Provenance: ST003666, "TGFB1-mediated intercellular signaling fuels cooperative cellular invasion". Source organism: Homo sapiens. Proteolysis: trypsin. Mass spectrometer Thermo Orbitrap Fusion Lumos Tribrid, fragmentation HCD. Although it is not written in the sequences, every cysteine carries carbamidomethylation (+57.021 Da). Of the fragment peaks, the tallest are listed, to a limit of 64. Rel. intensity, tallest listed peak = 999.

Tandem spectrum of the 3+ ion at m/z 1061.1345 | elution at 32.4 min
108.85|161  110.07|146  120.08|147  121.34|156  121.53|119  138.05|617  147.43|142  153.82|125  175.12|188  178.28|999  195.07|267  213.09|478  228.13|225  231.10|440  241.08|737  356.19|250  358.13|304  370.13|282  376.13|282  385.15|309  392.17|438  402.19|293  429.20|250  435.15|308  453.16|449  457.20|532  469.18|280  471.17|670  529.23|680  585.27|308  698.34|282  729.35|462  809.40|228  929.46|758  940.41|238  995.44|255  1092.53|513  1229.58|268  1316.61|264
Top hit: EEETIVCNTVQNEDGFSHYSLTVHGCR [90%]
Modifications: only the fixed ones; Formula: C132H201N39O49S2; Monoisotopic mass: 3180.3877 Da; Share of listed intensity explained: 49%; Neutral mass: 3180.382 Da; Order taken from the database: E1-F16, S20-L21, T22-V23, G25-C26
Fragment annotation: 110.07: imm. H, 120.08: imm. F, 175.12: y1, 228.13: int VQ, 231.10: a2, 241.08: b2-H2O, 370.13: b3-H2O, 376.13: int CNT, 392.17: y3, 471.17: b4-H2O, 529.23: y4, 729.35: y6, 929.46: y8, 995.44: y17-NH3²⁺, 1092.53: y9, 1229.58: y10, 1316.61: y11